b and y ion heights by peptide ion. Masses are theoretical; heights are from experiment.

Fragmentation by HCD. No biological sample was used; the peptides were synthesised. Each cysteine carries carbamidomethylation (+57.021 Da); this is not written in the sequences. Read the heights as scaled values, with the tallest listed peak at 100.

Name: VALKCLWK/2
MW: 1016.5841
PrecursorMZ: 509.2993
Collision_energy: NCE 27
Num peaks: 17
147.113 36 y1
171.113 46 b2
284.197 8 b3
333.192 17 y2
367.705 5 y5^2
412.292 2 b4
424.247 79 y6^2
436.247 4 b7^2
446.276 3 y3
459.765 100 y7^2
572.323 5 b5
606.307 38 y4
685.407 21 b6
734.402 52 y5
847.486 81 y6
871.486 24 b7
918.523 29 y7

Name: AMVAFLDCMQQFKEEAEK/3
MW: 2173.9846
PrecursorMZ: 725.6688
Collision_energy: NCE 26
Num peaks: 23
147.113 16 y1
203.085 64 b2
276.155 5 y2
302.153 44 b3
347.193 7 y3
373.190 15 b4
476.235 3 y4
520.259 4 b5
568.783 3 y9^2
605.278 4 y5
633.343 3 b6
714.318 16 y11^2
733.373 8 y6
771.832 48 y12^2
828.374 60 y13^2
880.441 6 y7
901.908 88 y14^2
937.427 100 y15^2
986.961 66 y16^2
1008.500 4 y8
1136.558 5 y9
1267.599 4 y10
1542.656 3 y12

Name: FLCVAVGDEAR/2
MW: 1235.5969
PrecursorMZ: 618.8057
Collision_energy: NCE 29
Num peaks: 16
175.119 4 y1
246.156 8 y2
261.160 21 b2
274.127 5 y5^2
375.199 13 y3
421.190 35 b3
488.729 9 y9^2
490.226 5 y4
520.259 4 b4
547.247 52 y5
591.296 5 b5
646.315 40 y6
717.353 100 y7
816.421 49 y8
976.452 64 y9
1089.536 3 y10

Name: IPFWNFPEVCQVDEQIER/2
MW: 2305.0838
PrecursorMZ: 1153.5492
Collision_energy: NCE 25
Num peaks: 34
175.119 10 y1
211.144 6 b2
304.162 6 y2
358.213 10 b3
417.246 6 y3
544.292 15 b4
545.304 11 y4
658.335 27 b5
674.347 18 y5
751.351 10 y12^2
789.374 17 y6
805.403 57 b6
824.885 6 y13^2
881.907 2 y14^2
888.442 4 y7
902.456 1 b7
974.947 12 y15^2
1016.501 7 y8
1031.499 5 b8
1048.481 8 y16^2
1097.007 38 y17^2
1130.567 13 b9
1176.531 24 y9
1275.600 9 y10
1290.598 2 b10
1404.642 6 y11
1418.656 1 b11
1501.695 100 y12
1517.725 4 b12
1632.752 7 b13
1648.764 22 y13
1761.794 1 b14
1762.807 17 y14
1948.886 4 y15

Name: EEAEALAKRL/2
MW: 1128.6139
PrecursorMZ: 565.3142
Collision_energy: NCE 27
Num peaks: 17
259.092 47 b2
288.203 16 y2
330.130 21 b3
336.232 16 y6^2
400.753 16 y7^2
416.298 21 y3
436.272 100 y8^2
459.172 16 b4
487.335 68 y4
499.767 53 b9^2
500.793 32 y9^2
530.209 16 b5
600.419 68 y5
643.293 5 b6
671.456 89 y6
800.499 47 y7
871.536 79 y8

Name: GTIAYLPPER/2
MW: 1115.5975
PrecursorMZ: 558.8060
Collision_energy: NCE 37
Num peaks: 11
159.076 4 b2
175.119 22 y1
272.160 9 b3
343.198 8 b4
401.214 7 y3
498.267 100 y4
506.261 2 b5
611.351 36 y5
774.414 55 y6
845.452 50 y7
958.536 5 y8

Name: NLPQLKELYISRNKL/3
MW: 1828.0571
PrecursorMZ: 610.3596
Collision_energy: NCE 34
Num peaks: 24
132.102 5 y1
228.134 20 b2
260.197 3 y2
309.190 2 y5^2
325.187 3 b3
365.732 4 y6^2
374.240 3 y3
447.264 4 y7^2
503.806 3 y8^2
530.341 5 y4
568.327 2 y9^2
617.373 36 y5
632.375 9 y10^2
688.917 17 y11^2
730.457 33 y6
752.946 10 y12^2
801.472 100 y13^2
823.467 4 b7
893.520 38 y7
936.551 3 b8
1006.604 22 y8
1135.647 33 y9
1263.742 25 y10
1376.826 17 y11

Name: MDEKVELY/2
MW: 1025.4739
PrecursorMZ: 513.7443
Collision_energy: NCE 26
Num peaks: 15
182.081 100 y1
247.075 26 b2
295.165 22 y2
366.665 3 b6^2
376.117 6 b3
423.207 13 b7^2
424.208 1 y3
504.212 5 b4
523.276 2 y4
603.281 10 b5
651.371 10 y5
732.323 46 b6
780.414 35 y6
845.407 64 b7
895.441 72 y7

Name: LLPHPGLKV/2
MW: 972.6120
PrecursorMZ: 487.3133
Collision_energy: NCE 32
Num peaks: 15
118.086 3 y1
227.175 13 b2
246.181 9 y2
325.703 10 y6^2
359.265 2 y3
374.229 45 y7^2
416.287 3 y4
430.771 4 y8^2
461.287 2 b4
513.340 100 y5
615.361 2 b6
650.398 7 y6
728.445 2 b7
747.451 63 y7
860.535 2 y8

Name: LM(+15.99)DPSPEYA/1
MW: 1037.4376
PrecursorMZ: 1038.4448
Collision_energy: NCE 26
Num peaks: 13
253.118 8 y2
261.127 12 b2
376.154 27 b3
473.206 3 b4
479.214 100 y4
560.238 37 b5
566.246 12 y5
657.291 5 b6
663.298 76 y6
778.325 39 y7
786.334 26 b7
925.361 3 y8
949.397 41 b8

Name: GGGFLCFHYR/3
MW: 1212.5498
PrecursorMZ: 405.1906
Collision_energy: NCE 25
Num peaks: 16
115.050 23 b2
172.072 5 b3
175.119 5 y1
238.124 2 y3^2
311.658 4 y4^2
319.140 1 b4
338.182 12 y2
391.674 44 y5^2
448.216 100 y6^2
475.241 15 y3
521.750 25 y7^2
550.261 29 y8^2
578.771 3 y9^2
622.310 23 y4
782.340 23 y5
895.424 7 y6